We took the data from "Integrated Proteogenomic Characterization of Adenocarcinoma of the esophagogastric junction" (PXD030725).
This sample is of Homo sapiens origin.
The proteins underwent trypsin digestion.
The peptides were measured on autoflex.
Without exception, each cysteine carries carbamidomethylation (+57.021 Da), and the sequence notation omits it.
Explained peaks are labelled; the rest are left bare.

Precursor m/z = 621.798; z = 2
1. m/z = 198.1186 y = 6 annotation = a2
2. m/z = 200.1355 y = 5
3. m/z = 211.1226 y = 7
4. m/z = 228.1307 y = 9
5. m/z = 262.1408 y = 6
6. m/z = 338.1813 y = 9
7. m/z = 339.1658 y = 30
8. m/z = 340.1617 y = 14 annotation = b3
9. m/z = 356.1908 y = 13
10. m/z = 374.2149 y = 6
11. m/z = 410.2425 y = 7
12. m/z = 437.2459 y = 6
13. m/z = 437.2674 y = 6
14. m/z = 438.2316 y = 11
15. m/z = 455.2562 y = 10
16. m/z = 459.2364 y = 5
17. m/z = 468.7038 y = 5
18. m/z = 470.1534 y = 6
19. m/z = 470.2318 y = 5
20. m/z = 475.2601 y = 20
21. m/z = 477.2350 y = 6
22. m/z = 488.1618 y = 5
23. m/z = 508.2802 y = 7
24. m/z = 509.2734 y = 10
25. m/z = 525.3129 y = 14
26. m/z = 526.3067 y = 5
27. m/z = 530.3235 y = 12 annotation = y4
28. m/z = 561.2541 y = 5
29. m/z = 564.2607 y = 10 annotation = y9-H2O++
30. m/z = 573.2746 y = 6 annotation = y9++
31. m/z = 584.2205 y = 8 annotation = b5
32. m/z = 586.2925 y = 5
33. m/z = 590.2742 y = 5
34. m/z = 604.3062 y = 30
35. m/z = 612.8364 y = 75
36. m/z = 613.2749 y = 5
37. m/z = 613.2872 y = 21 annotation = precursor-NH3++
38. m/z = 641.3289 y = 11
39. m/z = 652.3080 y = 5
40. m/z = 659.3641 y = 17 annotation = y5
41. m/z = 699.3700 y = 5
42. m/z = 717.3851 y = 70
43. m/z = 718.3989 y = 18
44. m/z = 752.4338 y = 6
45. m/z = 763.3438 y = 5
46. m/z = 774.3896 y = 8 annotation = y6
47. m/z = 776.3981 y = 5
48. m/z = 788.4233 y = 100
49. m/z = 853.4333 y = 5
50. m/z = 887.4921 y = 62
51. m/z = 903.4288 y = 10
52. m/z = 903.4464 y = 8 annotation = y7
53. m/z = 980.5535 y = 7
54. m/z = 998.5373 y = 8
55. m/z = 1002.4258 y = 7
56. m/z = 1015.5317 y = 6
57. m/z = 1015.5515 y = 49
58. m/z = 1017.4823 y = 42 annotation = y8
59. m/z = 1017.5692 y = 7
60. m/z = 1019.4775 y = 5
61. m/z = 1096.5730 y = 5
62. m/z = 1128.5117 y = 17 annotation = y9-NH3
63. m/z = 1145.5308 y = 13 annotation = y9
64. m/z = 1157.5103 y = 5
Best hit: PQNEDELELR
Probability: 99%
PTMs: none
Elemental formula: C51H83N15O21
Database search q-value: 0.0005
From protein: Vinexin (SORBS3, O60504)
Location: 625-634
Organism: Homo sapiens